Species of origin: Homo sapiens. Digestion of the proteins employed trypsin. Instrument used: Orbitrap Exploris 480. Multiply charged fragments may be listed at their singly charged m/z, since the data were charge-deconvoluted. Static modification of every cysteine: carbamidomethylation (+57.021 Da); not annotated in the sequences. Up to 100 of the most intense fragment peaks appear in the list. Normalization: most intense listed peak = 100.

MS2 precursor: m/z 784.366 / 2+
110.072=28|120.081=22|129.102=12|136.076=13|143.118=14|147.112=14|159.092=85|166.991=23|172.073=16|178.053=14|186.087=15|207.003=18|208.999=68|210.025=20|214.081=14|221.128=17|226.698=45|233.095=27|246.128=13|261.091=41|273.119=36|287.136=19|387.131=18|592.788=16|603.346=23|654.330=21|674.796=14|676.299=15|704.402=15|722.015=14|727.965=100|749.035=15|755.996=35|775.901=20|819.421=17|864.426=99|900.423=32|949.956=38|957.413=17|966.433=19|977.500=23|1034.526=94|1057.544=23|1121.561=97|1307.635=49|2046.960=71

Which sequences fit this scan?
MEWSGICTTQQVK [0.99]

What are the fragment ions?
129.102 is y1-H2O; 147.112 is y1; 159.092 is imm. W; 233.095 is a2; 261.091 is b2; 603.346 is y5; 654.330 is y11^2; 704.402 is y6; 864.426 is y7; 977.500 is y8; 1034.526 is y9; 1121.561 is y10; 1307.635 is y11

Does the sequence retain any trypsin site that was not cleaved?
There are none.

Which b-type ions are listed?
b2.